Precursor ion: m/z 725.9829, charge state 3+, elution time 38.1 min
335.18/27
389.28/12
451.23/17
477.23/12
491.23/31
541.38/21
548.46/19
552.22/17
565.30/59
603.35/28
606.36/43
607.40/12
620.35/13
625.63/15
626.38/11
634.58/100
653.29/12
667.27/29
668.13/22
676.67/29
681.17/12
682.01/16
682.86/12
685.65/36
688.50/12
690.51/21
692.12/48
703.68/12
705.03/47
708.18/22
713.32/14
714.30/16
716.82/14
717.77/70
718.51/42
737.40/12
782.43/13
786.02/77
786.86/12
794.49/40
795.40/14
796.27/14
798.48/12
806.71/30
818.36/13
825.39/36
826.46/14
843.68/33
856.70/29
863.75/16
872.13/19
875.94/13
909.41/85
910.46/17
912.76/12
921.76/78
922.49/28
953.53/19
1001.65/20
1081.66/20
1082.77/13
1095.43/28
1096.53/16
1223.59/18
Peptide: HEAINPYQQWDGMDGVC(+57.02)R (confidence 99%)
Mods: carbamidomethylation on C17
Theoretical neutral mass: 2174.9262 Da
Precursor mass error: +0.3 ppm
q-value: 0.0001
Protein: Uncharacterized protein (Tb11.01.2650, Q383J1)
Position in protein: 248-265
Taxon: Trypanosoma brucei
Observed mass: 2174.927 Da
Order not shown by the fragments: H1-I4, P6-Y7
Matched peaks:
y2 335.18
b4 451.23
b8++ 477.23
y4 491.23
b9++ 541.38
y9++ 548.46
b5 565.30
y5 606.36
y5 iso1 607.40
b10++ 634.58
b11++ 692.12
y6 737.40
b13++ 786.02
y7 794.49
y7 iso1 795.40
y13++ 806.71
b7 825.39
b7 iso1 826.46
b14++ 843.68
b15++ 872.13
y8 909.41
y8 iso1 910.46
b16++ 921.76
b8 953.53
b17++ 1001.65
b9 1081.66
b9 iso1 1082.77
y9 1095.43
y9 iso1 1096.53
y10 1223.59

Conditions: The biological source of the sample is Trypanosoma brucei brucei TREU927. The protease here was trypsin. Note that the instrument was LTQ Orbitrap Elite. Fragment tolerance: 0.5 m/z.